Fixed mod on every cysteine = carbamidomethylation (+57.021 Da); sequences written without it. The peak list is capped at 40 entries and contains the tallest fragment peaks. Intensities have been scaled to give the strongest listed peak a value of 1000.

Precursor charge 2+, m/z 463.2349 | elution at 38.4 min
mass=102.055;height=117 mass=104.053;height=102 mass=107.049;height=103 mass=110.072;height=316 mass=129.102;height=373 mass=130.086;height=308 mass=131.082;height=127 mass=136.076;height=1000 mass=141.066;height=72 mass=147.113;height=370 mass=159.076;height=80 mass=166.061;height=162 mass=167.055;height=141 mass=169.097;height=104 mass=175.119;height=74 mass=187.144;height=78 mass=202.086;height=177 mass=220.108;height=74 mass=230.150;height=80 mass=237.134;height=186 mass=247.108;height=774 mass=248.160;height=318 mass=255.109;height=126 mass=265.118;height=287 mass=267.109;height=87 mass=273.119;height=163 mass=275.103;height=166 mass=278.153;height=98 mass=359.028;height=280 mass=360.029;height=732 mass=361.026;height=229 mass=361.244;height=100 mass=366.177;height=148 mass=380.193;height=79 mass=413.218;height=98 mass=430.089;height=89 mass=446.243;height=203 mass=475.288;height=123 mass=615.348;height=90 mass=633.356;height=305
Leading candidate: EYGTNLTK
Confidence: 99%
Alternatives: n/a
Modified residues: none
Elemental formula: C40H64N10O15
Theoretical neutral mass: 924.4553 Da
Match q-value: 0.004
Cleavage: one end was not made by the enzyme
Order taken from the database: E1-Y2, G3-T4
Peak identities:
mz,ion
136.076,imm(Y)
129.102,y1-H2O
147.113,y1
248.160,y2
130.086,y1-NH3
633.356,y6
265.118,a2
275.103,b2-H2O
273.119,int. GTN
255.109,int. GTN-H2O
475.288,y4
102.055,a1
361.244,y3
615.348,y6-H2O
230.150,y2-H2O

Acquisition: The biological material was derived from Arabidopsis thaliana. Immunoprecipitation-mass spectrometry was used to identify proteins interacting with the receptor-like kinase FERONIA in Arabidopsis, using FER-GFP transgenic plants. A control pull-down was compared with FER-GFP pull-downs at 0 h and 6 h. Enzymatic digestion was performed using trypsin. MS/MS on Q Exactive Plus, fragmentation by HCD.